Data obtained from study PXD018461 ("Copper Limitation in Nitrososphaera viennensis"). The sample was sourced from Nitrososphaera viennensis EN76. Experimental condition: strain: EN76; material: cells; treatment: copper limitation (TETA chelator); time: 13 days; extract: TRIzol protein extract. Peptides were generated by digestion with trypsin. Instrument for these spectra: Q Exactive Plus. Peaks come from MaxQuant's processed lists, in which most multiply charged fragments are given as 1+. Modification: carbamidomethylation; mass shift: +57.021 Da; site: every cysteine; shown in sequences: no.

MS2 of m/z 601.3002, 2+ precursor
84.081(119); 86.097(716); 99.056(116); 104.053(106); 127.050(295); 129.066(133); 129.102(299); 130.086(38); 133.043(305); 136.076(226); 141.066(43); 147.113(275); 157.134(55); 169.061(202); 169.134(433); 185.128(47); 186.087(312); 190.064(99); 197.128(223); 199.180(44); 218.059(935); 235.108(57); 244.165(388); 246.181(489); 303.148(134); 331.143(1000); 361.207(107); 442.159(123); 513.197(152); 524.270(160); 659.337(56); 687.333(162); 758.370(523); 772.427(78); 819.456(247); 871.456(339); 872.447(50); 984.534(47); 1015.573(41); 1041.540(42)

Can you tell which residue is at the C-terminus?
Lysine (K).

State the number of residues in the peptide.
Length: 10 residues.

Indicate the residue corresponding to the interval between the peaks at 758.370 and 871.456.
They sit 113.086 apart, and that matches leucine or isoleucine (L/I) (residue mass 113.084).

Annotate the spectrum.
  84.08 imm. K-NH3
  86.10 imm. L/I
  129.10 y1-H2O
  130.09 y1-NH3
  133.04 a1
  136.08 imm. Y
  147.11 y1
  157.13 LA-CO internal
  185.13 LA internal
  190.06 a2
  218.06 b2
  235.11 AY internal
  246.18 y2
  303.15 a3
  331.14 b3
  361.21 y3
  442.16 YYD internal
  513.20 AYYD internal
  524.27 y4
  687.33 y5
  758.37 y6
  871.46 y7
  984.53 y8

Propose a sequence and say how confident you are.
CGLLAYYDVK
How sure: 0.99